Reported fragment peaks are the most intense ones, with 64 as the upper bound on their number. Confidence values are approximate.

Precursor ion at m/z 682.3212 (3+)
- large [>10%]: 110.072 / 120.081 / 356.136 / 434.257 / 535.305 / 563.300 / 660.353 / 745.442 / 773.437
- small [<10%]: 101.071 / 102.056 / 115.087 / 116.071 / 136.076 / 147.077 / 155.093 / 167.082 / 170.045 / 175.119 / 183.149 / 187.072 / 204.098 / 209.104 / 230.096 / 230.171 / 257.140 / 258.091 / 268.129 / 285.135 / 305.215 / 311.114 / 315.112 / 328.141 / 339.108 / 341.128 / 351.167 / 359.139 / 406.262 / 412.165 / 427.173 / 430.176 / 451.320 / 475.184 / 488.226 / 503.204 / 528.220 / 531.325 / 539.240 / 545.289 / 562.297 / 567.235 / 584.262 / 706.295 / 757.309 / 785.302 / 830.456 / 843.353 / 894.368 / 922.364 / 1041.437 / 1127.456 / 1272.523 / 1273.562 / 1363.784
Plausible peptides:
- (+304.21)-EEPIPC(+57.02)TAHW(+31.99)HFGQ - 90%
Monoisotopic mass: 2043.9434 Da
Precursor error: -0.8 ppm
Matched intensity: 79%
Cleavages seen: 10 of 13
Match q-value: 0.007
Observed mass: 2043.942 Da
Peak labels: Imm-Q at 101.07, Imm-E at 102.06, Imm-H at 110.07, Imm-F at 120.08, y1 at 147.08, y2-17 at 187.07, y2 at 204.10, internal AH at 209.10, internal PC(+57.02)-28 at 230.10, internal HF-28 at 257.14, internal PC(+57.02) at 258.09, internal HF at 285.14, tag ion at 305.22, internal HW(+31.99)-28 at 328.14, internal PC(+57.02)T-18 at 341.13, y3 at 351.17, internal HW(+31.99) at 356.14, internal PC(+57.02)T at 359.14, a1 at 406.26, internal AHW(+31.99) at 427.17, internal PC(+57.02)TA at 430.18, b1 at 434.26, y4 at 488.23, internal W(+31.99)HF at 503.20, internal TAHW(+31.99) at 528.22, a2 at 535.31, b2-18 at 545.29, b2 at 563.30, internal PC(+57.02)TAH at 567.24, b3 at 660.35, y5 at 706.30, a4 at 745.44, b4 at 773.44, internal PC(+57.02)TAHW(+31.99) at 785.30, y6 at 843.35, y10 at 1272.52

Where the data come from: The biological source of the sample is Homo sapiens. Digestion: trypsin.